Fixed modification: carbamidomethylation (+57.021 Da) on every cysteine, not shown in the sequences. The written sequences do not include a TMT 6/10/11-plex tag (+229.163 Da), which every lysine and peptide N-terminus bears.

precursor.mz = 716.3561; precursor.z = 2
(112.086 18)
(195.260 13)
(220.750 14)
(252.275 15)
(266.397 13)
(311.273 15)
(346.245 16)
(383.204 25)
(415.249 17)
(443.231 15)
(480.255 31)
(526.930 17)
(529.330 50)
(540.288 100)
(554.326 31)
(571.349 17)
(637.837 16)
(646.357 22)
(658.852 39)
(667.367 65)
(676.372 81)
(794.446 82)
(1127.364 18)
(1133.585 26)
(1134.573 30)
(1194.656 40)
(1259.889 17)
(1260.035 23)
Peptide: GAGRPGS[Phospho]PPGGGR (90%)
Modifications: phosphorylation on S7 | Molecular formula: C53[13C]4H96N20[15N]O20P | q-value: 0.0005 | Source protein: Cytochrome P450 27C1 (CYP27C1, Q4G0S4) | Taxon: Homo sapiens | Observed mass: 1430.698 Da | Order not shown by the fragments: G1-G3, P5-S7, P9-R13
Ion assignments: 540.288 -> y6 | 794.446 -> b7-H3PO4 | 667.367 -> precursor-H3PO4^2 | 554.326 -> b4-NH3 | 112.086 -> imm. R-NH3 | 415.249 -> b3 | 571.349 -> b4 | 443.231 -> y5

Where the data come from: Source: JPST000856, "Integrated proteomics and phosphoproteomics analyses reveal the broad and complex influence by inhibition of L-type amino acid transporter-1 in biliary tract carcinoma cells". This one is from Homo sapiens. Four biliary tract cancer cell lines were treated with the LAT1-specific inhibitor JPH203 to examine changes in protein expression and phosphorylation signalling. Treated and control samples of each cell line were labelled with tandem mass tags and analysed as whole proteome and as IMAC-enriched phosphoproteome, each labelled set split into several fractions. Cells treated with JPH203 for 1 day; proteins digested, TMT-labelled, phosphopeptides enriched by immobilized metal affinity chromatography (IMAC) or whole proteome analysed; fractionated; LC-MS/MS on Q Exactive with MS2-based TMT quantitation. Experimental condition: strain: KKU-100; material: biliary tract cancer cells; extract: IMAC phosphopeptide enrichment. The digestion used trypsin. Note that the instrument was Q Exactive.